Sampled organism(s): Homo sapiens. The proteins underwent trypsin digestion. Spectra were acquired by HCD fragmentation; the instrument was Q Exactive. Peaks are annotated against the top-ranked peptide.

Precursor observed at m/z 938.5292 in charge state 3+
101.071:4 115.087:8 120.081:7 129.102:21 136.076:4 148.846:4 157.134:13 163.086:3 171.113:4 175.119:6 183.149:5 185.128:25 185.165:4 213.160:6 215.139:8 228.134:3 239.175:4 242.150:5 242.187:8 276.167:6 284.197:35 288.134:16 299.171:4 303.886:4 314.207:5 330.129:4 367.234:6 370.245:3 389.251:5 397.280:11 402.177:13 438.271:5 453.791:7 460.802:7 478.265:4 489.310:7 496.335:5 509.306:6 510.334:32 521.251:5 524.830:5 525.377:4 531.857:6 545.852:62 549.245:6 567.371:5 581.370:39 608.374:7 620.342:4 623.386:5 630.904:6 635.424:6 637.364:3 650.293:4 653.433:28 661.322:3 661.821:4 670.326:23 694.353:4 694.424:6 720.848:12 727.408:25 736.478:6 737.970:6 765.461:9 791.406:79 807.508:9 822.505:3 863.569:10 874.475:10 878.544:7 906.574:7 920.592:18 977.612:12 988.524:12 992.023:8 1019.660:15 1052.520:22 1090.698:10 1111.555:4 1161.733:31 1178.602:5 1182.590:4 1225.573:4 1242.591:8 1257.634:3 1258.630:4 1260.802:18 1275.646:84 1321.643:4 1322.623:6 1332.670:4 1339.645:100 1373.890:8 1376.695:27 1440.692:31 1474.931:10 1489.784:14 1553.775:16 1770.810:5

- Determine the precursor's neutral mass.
  2812.566 Da, found by subtracting 1.00728 from the m/z and multiplying the difference by 3.

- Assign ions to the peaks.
  175.119 [y1]; 276.167 [y2]; 389.251 [y3]; 694.353 [y6]; 791.406 [y7]; 1052.520 [y9]; 1242.591 [y10]; 1339.645 [y11]; 670.326 [y11^2]; 1440.692 [y12]; 720.848 [y12^2]; 1553.775 [y13]; 185.128 [b2]; 284.197 [b3]; 397.280 [b4]; 525.377 [b5]; 653.433 [b6]; 863.569 [b8]; 920.592 [b9]; 460.802 [b9^2]; 1019.660 [b10]; 510.334 [b10^2]; 1090.698 [b11]; 545.852 [b11^2]; 1161.733 [b12]; 581.370 [b12^2]; 1260.802 [b13]; 630.904 [b13^2]; 1373.890 [b14]; 1474.931 [b15]; 737.970 [b15^2]; 727.408 [y7-64]; 874.475 [y8-64]; 988.524 [y9-64]; 1225.573 [y10-17]; 1275.646 [y11-64]; 1321.643 [y11-18]; 1322.623 [y11-17]; 661.322 [y11-18^2]; 1376.695 [y12-64]; 1489.784 [y13-64]; 635.424 [b6-18]; 367.234 [b7-17^2]; 157.134 [a2]; 171.113 [IG internal]; 185.165 [LV-28 internal]; 213.160 [LV internal]; 215.139 [IT internal]; 228.134 [GVA internal]; 242.150 [VAA internal]; 242.187 [LK internal]; 288.134 [PW[+3.9949] internal]; 299.171 [GVAA internal]; 314.207 [VIT internal]; 370.245 [LKQ internal]; 402.177 [PW[+3.9949]N internal]; 438.271 [PIGVA internal]; 509.306 [PIGVAA internal]; 549.245 [PW[+3.9949]NF internal]; 101.071 [Q immonium]; 120.081 [F immonium]; 661.821 [y11-18^2+i]

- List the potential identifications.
    ALVLKQPIGVAAVITPW[+3.9949]NFPSAM[+15.9949]ITR (highly likely)

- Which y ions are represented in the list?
  y1, y2, y3, y6, y7, y9, y10, y11, y12 and y13.